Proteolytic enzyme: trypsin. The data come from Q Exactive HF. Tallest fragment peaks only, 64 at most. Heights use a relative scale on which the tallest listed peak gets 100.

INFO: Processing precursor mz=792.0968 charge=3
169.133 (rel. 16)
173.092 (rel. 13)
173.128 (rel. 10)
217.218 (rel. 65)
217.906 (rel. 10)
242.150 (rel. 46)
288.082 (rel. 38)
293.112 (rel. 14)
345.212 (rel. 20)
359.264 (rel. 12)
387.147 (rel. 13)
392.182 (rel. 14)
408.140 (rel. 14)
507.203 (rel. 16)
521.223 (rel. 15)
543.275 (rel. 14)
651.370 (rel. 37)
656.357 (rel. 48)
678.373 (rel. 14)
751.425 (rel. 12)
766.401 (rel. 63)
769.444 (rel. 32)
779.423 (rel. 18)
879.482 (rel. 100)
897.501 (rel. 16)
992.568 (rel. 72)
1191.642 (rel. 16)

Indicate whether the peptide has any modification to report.
No, there is none to report.

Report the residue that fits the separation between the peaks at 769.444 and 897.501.
With a residue mass of 128.059, glutamine (Q) matches the gap of 128.057.

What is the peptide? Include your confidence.
TALQELLQVDGDVLIDYEVLK [99%]

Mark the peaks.
359.264 y3, 651.370 y5, 766.401 y6, 879.482 y7, 992.568 y8, 173.092 b2, 543.275 b5, 656.357 b6, 769.444 b7, 897.501 b8, 751.425 b7-H2O, 242.150 int(LQ), 288.082 int(DGD), 293.112 int(YE), 387.147 int(VDGD), 392.182 int(IDY), 408.140 int(DYE), 521.223 int(IDYE)